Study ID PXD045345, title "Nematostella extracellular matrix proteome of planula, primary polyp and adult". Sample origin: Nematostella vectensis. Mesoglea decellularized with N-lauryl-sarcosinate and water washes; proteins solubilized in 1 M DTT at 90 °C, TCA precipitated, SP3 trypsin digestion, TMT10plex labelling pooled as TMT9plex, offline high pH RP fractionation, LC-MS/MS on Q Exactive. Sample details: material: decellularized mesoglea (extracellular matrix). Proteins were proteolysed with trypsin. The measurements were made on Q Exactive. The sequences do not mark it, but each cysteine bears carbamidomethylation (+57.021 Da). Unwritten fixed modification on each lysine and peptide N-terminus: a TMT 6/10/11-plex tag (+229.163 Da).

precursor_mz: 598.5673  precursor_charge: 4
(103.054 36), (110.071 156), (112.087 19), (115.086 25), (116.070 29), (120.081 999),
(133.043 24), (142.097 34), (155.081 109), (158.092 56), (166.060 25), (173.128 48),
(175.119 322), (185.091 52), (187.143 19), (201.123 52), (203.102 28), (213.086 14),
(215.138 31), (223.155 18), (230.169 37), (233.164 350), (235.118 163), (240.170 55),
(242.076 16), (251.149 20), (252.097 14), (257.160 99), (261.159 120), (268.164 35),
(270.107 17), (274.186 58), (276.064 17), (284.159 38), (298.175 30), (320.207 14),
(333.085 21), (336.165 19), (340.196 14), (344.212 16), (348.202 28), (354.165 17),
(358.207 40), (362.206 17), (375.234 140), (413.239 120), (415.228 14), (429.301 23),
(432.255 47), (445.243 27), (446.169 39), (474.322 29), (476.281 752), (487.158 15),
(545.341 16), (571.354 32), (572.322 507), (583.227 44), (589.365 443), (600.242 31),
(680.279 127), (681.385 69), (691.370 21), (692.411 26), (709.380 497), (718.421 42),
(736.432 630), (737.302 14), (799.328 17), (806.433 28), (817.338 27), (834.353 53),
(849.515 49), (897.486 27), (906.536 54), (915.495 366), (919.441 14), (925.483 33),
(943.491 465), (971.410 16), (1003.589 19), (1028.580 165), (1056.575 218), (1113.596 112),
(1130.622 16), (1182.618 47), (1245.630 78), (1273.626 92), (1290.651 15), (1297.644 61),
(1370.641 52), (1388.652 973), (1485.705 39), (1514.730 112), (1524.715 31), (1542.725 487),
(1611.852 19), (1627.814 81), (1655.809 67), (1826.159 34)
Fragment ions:
imm(F): 120.081
b11: 1388.652
y4: 476.281
y6: 736.432
b4: 572.322
b5: 709.380
b13: 1542.725
b7: 943.491
y5: 589.365
a7: 915.495
internal IF-CO: 233.164
y1: 175.119
b8: 1056.575
a8: 1028.580
internal HP: 235.118
imm(H): 110.071
y3: 375.234
internal PHIGCD: 680.279
internal IF: 261.159
a13: 1514.730
b9: 1113.596
internal PG: 155.081
y2-NH3: 257.160
b10: 1273.626
a14: 1627.814
a10: 1245.630
a5: 681.385
b14: 1655.809
y2: 274.186
y1-NH3: 158.092
y8: 906.536
internal DP-CO: 185.091
internal TV: 201.123
b11-H2O: 1370.641
y7: 849.515
internal TV-CO: 173.128
y6-H2O: 718.421
y3-NH3: 358.207
internal IGCD: 446.169
b12: 1485.705
tag ion: 230.169
internal PGI: 268.164
b7-H2O: 925.483
y5-H2O: 571.354
internal IT: 215.138
b13-H2O: 1524.715
b6: 806.433
internal PHI: 348.202
internal TT: 203.102
imm(C(cam)): 133.043
a3: 429.301
internal GCD: 333.085
b5-H2O: 691.370
internal HI: 251.149
internal IT-CO: 187.143
imm(R-NH3): 112.087
y9: 1003.589
internal HI-CO: 223.155
internal FIT: 362.206
internal DPG: 270.107
internal CD: 276.064
b2: 344.212
internal DP: 213.086
Sequence: GGIDHPHIGCDPGIFITTVR (confidence 0.99)
PTMs: only the fixed ones | Precursor mass error: +1.4 ppm | Matched intensity: 90% | Measured neutral mass: 2390.240 Da | Residues the ladder does not order: G1-G2, I3-D4